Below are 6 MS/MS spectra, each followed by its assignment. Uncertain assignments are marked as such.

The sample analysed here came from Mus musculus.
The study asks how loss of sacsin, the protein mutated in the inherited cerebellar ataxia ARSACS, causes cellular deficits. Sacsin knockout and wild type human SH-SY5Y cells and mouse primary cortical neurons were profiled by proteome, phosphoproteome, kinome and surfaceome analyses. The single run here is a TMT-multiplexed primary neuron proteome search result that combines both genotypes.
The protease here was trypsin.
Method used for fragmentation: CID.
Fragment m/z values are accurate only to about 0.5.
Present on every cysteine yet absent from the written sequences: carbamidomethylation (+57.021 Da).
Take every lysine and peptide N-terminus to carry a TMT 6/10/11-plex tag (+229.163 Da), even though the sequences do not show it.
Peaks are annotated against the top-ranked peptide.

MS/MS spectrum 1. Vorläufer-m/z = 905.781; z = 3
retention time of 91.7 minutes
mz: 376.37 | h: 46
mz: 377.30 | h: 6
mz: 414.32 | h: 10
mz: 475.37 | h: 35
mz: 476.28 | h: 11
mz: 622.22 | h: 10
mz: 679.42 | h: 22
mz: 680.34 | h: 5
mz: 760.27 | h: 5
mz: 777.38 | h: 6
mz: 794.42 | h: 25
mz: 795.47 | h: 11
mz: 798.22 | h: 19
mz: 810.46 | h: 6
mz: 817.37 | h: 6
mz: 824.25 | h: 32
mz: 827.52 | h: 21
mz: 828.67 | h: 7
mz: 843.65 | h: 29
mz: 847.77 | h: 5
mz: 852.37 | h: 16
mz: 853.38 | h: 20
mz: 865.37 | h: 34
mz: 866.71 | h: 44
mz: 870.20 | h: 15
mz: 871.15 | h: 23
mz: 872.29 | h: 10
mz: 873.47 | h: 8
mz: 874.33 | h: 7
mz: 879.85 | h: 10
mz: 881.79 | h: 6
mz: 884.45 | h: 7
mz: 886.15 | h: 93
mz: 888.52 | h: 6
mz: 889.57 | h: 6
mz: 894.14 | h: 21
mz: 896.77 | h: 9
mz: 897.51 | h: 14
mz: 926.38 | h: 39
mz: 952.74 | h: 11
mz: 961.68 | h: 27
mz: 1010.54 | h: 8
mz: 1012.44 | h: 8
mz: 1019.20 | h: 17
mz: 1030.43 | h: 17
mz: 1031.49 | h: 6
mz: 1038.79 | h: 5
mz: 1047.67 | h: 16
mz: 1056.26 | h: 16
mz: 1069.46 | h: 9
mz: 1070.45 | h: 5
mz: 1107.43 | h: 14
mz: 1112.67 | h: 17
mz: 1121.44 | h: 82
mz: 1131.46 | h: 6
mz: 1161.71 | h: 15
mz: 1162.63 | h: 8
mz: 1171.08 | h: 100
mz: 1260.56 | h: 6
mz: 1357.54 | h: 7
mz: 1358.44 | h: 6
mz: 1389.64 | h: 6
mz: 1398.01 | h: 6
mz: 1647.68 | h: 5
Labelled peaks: y1 = 376.37; y2 = 475.37; y4 = 679.42; y5 = 794.42; y6 = 865.37; y8 = 1069.46; b8 = 760.27; b9 = 817.37; b12 = 1030.43; b13 = 1131.46; b14 = 1260.56; b15 = 1389.64; b17^2 = 824.25; b18^2 = 852.37; b19^2 = 926.38; b20^2 = 961.68; b21^2 = 1019.20; b22^2 = 1047.67; b23^2 = 1121.44; y5-NH3 = 777.38; b20-H2O^2 = 952.74; b24-H2O^2 = 1161.71; y13^2 or b18-H2O^2 = 843.65; y7 or b12-H2O = 1012.44; y1 13C = 377.30; y2 13C = 476.28; y4 13C = 680.34; y5 13C = 795.47; b12 13C = 1031.49; y8 13C = 1070.45
Best match: GGGSGGGTGGGVTEEQEGFADGFVK
Certainty: secure, 99%
Alternative assignments: none in contention
Calculated mass: 2714.3189 Da | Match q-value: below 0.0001 | Measured neutral mass: 2714.321 Da

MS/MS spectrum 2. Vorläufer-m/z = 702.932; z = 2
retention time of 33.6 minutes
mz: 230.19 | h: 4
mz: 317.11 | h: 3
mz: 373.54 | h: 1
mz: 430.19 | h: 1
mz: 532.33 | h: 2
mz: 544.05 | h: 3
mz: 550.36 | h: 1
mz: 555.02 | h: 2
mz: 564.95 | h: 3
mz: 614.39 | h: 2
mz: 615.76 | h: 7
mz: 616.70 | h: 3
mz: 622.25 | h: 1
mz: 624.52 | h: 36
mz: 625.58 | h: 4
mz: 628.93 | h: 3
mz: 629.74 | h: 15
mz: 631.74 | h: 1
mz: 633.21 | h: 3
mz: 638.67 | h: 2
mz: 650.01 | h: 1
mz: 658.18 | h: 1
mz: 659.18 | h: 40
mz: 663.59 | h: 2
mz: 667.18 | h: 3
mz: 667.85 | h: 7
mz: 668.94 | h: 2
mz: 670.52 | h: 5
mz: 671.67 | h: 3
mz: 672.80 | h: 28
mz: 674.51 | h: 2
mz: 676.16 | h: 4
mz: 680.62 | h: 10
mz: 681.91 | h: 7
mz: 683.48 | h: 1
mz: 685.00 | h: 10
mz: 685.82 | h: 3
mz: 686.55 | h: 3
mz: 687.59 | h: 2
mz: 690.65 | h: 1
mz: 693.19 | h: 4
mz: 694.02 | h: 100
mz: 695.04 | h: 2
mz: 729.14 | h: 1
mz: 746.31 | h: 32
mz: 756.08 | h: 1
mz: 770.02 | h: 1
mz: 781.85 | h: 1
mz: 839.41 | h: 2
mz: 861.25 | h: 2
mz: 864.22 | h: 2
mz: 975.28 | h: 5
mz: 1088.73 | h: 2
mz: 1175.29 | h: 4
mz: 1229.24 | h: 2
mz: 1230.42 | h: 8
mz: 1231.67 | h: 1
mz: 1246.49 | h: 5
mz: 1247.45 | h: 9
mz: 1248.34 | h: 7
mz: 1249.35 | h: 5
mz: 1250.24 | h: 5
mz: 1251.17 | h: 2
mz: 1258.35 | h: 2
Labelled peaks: y2 = 532.33; y3 = 633.21; y4 = 746.31; y5 = 861.25; y6 = 975.28; b1 = 317.11; b3 = 544.05; b4 = 659.18; b7 = 1230.42; parent-H2O^2 = 694.02
Best match: SLNDITKR
Certainty: secure, 99%
Alternative assignments: none in contention
Calculated mass: 1403.8502 Da | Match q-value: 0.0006 | Measured neutral mass: 1403.849 Da

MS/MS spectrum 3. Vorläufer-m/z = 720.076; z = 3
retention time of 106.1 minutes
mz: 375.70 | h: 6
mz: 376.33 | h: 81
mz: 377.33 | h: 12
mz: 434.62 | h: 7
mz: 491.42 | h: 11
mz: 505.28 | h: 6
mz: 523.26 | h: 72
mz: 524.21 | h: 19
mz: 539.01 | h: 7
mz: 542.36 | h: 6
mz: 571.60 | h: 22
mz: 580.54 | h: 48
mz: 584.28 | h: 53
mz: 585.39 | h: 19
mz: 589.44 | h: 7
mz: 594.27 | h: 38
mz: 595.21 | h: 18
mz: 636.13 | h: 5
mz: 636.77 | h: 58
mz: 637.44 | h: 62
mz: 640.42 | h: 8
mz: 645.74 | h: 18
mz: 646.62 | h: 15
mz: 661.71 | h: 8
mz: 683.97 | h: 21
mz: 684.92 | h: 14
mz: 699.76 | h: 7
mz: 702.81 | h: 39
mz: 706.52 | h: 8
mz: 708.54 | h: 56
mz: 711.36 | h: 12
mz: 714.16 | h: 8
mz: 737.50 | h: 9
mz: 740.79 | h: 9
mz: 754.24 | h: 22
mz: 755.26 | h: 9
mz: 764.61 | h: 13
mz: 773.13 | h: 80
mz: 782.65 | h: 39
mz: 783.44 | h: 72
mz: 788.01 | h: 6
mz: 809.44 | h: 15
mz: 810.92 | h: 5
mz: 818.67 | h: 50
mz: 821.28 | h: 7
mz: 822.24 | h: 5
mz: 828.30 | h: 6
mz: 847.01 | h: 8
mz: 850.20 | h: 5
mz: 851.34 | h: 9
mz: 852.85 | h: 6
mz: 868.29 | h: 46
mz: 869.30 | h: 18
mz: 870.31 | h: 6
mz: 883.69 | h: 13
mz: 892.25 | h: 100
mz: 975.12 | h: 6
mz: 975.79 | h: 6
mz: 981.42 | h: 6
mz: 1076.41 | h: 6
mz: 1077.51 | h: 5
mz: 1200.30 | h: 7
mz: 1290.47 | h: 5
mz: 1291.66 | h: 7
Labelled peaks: y1 = 376.33; y2 = 523.26; y3 = 594.27; y4 = 754.24; y5 = 868.29; y5^2 = 434.62; y6 = 981.42; y6^2 = 491.42; y11^2 = 788.01; b3 = 584.28; b5 = 828.30; b7 = 1076.41; b8^2 = 589.44; b9^2 = 645.74; b10^2 = 702.81; b11^2 = 782.65; b12^2 = 818.67; b13^2 = 892.25; y2-H2O = 505.28; y5-NH3 = 851.34; b9-H2O^2 = 636.77; b12-H2O^2 = 809.44; y1 13C = 377.33; y2 13C = 524.21; b3 13C = 585.39; y3 13C = 595.21; y4 13C = 755.26; y5 13C = 869.30
Best match: QLIPFFTTLNCAFK
Certainty: secure, 99%
Alternative assignments: none in contention
Calculated mass: 2157.2062 Da | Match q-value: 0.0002 | Measured neutral mass: 2157.206 Da

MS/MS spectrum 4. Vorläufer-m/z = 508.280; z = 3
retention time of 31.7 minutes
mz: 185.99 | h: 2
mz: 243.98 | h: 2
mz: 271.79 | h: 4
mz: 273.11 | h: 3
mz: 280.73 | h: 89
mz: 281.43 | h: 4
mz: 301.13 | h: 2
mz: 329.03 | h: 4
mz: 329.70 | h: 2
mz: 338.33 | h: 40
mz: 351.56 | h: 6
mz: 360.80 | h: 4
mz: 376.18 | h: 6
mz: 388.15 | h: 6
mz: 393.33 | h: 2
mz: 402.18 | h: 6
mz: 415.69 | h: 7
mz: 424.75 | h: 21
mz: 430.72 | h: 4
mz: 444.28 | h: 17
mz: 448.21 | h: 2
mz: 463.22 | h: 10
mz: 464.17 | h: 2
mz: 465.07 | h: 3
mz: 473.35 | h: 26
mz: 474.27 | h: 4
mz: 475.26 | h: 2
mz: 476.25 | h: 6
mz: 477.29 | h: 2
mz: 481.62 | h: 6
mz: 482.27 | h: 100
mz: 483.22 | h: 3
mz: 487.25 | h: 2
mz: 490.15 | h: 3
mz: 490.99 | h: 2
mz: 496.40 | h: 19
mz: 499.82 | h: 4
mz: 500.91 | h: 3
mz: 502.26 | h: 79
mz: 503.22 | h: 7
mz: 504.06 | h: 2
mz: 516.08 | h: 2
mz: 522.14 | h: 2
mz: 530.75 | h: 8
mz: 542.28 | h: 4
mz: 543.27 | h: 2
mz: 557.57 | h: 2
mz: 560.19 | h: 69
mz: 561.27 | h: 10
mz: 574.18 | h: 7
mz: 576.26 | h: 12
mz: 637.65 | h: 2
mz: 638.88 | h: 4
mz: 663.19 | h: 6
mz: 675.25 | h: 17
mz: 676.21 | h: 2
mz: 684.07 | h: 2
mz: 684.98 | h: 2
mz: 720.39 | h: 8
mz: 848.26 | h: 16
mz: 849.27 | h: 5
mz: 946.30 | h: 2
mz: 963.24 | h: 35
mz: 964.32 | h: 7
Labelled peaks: y1 = 376.18; y2 = 463.22; y3 = 560.19; y3^2 = 280.73; y4 = 675.25; y4^2 = 338.33; y5^2 = 402.18; y6^2 = 430.72; b2 = 448.21; b3 = 576.26; b4 = 663.19; b5 = 720.39; b5^2 = 360.80; b6 = 848.26; b6^2 = 424.75; b7 = 963.24; b7^2 = 482.27; b8^2 = 530.75; b9^2 = 574.18; y3-H2O = 542.28; b7-H2O^2 = 473.35; a1 = 273.11; parent-H2O^3 = 502.26; y2 13C = 464.17; y3-H2O 13C = 543.27; y3 13C = 561.27; y4 13C = 676.21; b6 13C = 849.27; b7 13C = 964.32
Best match: AFQSGQDPSK
Certainty: secure, 99%
Alternative assignments: none in contention
Calculated mass: 1521.8193 Da | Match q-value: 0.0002 | Measured neutral mass: 1521.818 Da

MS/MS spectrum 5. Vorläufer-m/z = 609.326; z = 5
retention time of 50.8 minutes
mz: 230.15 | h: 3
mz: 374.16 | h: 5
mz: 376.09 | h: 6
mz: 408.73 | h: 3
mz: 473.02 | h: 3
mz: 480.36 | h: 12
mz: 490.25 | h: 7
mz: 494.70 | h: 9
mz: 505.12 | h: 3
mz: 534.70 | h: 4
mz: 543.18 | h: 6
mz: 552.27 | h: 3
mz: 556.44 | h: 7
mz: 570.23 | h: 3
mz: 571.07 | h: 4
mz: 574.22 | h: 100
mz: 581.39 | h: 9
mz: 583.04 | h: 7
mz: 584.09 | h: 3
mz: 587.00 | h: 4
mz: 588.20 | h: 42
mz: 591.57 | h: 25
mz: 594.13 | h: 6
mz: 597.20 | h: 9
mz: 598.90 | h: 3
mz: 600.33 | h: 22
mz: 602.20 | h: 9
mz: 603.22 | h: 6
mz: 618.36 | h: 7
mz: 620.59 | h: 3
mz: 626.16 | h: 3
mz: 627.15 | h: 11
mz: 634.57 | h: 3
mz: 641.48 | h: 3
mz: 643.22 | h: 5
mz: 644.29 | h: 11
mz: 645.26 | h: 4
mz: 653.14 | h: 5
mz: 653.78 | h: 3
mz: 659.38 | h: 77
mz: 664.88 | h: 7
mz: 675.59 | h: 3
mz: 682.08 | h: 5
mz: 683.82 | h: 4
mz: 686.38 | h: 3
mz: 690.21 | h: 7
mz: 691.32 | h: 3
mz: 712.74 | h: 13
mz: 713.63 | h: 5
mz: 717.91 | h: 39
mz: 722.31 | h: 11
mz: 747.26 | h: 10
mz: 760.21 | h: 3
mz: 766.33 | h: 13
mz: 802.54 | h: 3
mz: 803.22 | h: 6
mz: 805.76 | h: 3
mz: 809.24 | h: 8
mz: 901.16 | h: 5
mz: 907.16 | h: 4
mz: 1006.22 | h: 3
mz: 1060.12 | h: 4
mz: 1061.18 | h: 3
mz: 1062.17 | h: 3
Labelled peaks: y11^3 = 480.36; y14^3 = 581.39; y15^3 = 627.15; y16^3 = 659.38; y17^3 = 712.74; y18^3 = 766.33; b2 = 490.25; b3 = 618.36; b4 = 747.26; b3-H2O = 600.33
Best match: LFQECCPHSTDRVVLIGGKPDR
Certainty: secure, 98%
Alternative assignments: none in contention
Calculated mass: 3041.5945 Da | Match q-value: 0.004 | Measured neutral mass: 3041.594 Da

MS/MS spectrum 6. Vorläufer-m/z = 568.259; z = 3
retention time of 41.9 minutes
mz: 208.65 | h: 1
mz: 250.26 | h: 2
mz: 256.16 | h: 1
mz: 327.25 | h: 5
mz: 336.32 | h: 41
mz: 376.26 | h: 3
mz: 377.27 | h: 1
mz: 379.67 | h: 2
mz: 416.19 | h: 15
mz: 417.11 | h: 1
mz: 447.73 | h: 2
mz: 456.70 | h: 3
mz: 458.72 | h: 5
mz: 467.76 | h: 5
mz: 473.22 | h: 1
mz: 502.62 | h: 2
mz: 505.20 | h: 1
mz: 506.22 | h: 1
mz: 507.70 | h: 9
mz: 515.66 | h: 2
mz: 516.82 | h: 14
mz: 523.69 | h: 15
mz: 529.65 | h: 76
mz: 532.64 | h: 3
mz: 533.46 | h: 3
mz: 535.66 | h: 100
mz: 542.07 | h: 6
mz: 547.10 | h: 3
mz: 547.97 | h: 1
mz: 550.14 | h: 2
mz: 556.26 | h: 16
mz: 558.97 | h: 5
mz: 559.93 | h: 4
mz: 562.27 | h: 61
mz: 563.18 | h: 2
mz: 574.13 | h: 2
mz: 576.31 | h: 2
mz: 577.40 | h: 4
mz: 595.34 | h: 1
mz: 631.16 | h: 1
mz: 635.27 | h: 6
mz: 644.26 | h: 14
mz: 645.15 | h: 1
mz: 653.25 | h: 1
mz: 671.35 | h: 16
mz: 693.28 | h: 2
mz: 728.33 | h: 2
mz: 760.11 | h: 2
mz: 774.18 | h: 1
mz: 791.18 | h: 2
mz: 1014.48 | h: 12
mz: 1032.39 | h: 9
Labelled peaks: y4 = 416.19; y7 = 671.35; y7^2 = 336.32; y8^2 = 379.67; y10^2 = 456.70; b8 = 1032.39; b8^2 = 516.82; y7-H2O^2 = 327.25; y10-H2O^2 = 447.73; b8-H2O = 1014.48; b8-H3PO4^2 = 467.76; b8-H2O^2 = 507.70; b11-H2O^2 = 635.27; y6-H2O or b9-H2O^2 = 556.26; b11^2 or b12-H3PO4^2 = 644.26; parent-H3PO4^3 = 535.66; parent-H2O^3 = 562.27; y4 13C = 417.11
Best match: SGYSS(ph)PGSPGTPGSR
Certainty: favoured, 70%
Alternative assignments: SGYS(ph)SPGSPGTPGSR (outside chance, 25%)
These differ only in where the modification sits.
Measured neutral mass: 1701.755 Da